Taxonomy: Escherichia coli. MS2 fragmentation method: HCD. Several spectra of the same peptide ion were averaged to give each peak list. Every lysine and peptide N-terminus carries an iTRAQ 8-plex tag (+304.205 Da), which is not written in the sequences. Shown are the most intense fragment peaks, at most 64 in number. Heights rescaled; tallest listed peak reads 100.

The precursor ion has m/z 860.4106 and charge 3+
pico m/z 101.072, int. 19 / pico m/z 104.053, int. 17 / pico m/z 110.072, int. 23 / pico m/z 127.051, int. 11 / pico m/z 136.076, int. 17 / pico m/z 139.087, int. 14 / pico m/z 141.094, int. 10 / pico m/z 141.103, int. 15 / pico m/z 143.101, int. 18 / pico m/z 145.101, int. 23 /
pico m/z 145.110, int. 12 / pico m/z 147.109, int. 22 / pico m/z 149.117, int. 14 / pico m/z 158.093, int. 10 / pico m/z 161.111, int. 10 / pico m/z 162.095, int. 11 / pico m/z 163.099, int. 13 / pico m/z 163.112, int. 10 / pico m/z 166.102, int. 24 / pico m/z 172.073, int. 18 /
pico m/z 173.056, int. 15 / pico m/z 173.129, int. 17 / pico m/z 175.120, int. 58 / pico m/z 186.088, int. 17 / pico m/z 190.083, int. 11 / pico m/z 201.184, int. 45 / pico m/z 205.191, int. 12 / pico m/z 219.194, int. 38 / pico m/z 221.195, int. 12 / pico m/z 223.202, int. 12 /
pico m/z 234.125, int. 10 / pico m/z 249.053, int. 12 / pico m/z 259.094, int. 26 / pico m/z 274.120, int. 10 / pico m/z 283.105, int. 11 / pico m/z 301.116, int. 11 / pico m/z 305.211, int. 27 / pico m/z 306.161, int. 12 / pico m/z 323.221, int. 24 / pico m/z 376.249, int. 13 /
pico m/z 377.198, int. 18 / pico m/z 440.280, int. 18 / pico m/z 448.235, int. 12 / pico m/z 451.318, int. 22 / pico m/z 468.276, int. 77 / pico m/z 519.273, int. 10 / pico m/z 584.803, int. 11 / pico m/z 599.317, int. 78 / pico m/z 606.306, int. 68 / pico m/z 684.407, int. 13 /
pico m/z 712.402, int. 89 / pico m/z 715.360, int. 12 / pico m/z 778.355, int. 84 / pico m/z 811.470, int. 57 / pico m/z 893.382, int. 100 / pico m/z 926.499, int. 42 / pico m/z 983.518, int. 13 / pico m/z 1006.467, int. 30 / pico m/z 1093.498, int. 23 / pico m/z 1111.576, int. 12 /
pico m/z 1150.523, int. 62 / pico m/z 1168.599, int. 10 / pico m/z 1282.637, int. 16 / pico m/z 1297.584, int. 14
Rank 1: YMLVDGQGNFGSIDGDSAAAMR (prob. 99%)
Modified residues: only the fixed ones | Chemical formula: C102[13C]7H171N30[15N]O37S2 | Calculated mass: 2578.2099 Da | Share of listed intensity explained: 67% | Bond coverage: 20 of 21 | Protein: DNA gyrase subunit A (gyrA, P0AES4) | Taxon: Escherichia coli | Stretches of unproven order: G15-D16
Peak annotations:
| m/z | ion |
|---|---|
| 101.07 | imm Q |
| 104.05 | imm M |
| 136.08 | imm Y |
| 158.09 | y1-17 |
| 172.07 | internal GN |
| 173.06 | internal DG |
| 175.12 | y1 |
| 186.09 | internal GQ |
| 274.12 | internal AAM |
| 301.12 | internal DGQ |
| 305.21 | whole tag |
| 306.16 | y2 |
| 377.20 | y3 |
| 440.28 | a1 |
| 448.24 | y4 |
| 468.28 | b1 |
| 519.27 | y5 |
| 599.32 | b2 |
| 606.31 | y6 |
| 684.41 | a3 |
| 712.40 | b3 |
| 778.36 | y8 |
| 811.47 | b4 |
| 893.38 | y9 |
| 926.50 | b5 |
| 983.52 | b6 |
| 1006.47 | y10 |
| 1093.50 | y11 |
| 1111.58 | b7 |
| 1150.52 | y12 |
| 1168.60 | b8 |
| 1282.64 | b9 |
| 1297.58 | y13 |